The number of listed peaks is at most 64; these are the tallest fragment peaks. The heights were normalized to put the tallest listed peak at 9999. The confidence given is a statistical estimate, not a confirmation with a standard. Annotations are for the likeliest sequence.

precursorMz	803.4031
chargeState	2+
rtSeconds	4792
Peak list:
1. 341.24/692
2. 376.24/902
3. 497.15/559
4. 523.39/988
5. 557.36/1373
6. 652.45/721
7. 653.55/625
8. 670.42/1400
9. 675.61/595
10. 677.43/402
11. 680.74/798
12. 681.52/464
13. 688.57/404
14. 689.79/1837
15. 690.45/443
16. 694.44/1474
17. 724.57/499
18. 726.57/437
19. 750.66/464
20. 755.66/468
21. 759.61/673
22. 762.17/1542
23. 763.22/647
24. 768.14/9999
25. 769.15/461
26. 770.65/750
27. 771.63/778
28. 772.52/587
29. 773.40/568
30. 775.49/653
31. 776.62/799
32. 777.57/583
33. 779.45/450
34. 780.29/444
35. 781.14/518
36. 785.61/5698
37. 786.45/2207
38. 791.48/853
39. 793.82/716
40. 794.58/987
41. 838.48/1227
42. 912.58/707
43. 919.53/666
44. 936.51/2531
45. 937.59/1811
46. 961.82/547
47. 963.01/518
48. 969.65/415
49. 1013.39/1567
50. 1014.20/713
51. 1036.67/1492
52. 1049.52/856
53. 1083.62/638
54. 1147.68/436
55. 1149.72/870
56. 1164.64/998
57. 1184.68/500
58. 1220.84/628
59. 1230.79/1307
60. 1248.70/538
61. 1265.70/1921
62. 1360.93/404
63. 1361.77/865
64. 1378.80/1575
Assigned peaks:
376.24	y3 +SNR
523.39	y4 +F
694.44	y6 +GN
936.51	y8 +QN
1049.52	y9 +I
1164.64	y10 +D
1265.70	y11 +T
1378.80	y12 +L
689.79	y12^2
341.24	b3 +(cam)-AVL
557.36	b5 +TD
670.42	b6 +I
912.58	b8 +QN
969.65	b9 +G
1083.62	b10 +N
1230.79	b11 +F
677.43	y6-NH3
791.48	y7-NH3
919.53	y8-NH3
1147.68	y10-NH3
1248.70	y11-NH3
1361.77	y12-NH3
652.45	b6-H2O
794.58	prec-H2O^2
937.59	y8 M+1
Sequence: (cam)-AVLTDIQNGNFSNR
Est. probability: 0.70
Alternatives: another sequence or form (0.30)
Precursor neutral mass: 1604.792 Da

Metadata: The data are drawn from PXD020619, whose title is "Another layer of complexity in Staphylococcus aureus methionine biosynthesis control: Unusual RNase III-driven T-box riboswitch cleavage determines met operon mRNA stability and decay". Source organism: Staphylococcus aureus subsp. aureus str. Newman. The digest was prepared with trypsin. Acquired with CID fragmentation. Fragment tolerance: 0.5 m/z.